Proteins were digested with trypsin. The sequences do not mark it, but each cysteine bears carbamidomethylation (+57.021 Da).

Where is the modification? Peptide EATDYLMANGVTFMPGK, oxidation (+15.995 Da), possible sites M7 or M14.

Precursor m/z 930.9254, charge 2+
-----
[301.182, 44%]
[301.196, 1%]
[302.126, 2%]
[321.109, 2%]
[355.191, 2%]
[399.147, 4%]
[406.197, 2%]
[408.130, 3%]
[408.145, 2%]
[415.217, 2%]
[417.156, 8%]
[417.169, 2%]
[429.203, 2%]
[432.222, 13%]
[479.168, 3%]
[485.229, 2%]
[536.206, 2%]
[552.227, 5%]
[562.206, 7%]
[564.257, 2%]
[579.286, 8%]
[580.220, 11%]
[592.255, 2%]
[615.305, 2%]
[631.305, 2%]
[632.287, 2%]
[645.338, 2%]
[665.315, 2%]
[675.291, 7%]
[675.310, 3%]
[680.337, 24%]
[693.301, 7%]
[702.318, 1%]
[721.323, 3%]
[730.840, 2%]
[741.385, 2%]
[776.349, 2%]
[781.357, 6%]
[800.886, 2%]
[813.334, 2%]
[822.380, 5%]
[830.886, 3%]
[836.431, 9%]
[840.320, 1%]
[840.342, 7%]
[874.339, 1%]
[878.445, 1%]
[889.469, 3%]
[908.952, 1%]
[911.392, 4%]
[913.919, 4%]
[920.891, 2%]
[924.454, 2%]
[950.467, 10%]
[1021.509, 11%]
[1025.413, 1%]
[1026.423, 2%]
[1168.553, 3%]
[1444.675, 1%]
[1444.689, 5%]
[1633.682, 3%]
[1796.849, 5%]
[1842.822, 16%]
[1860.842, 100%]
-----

Localized to M7: EATDYLM[Oxidation]ANGVTFMPGK. y4 at 432.222, y6 at 680.337 and y10 at 1021.509 will fit M7 but will not fit M14.

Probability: 0.99
Peak identities: 301.182 is y3, 302.126 is b3, 399.147 is b4-H2O, 417.156 is b4, 432.222 is y4, 552.227 is a5, 562.206 is b5-H2O, 579.286 is y5, 580.220 is b5, 675.291 is b6-H2O, 680.337 is y6, 693.301 is b6, 822.380 is y15-NH3++, 830.886 is y15++, 836.431 is y8, 840.342 is b7, 911.392 is b8, 950.467 is y9, 1021.509 is y10, 1025.413 is b9, 1026.423 is b9 iso1, 1168.553 is y11, 1444.689 is y13, 1860.842 is precursor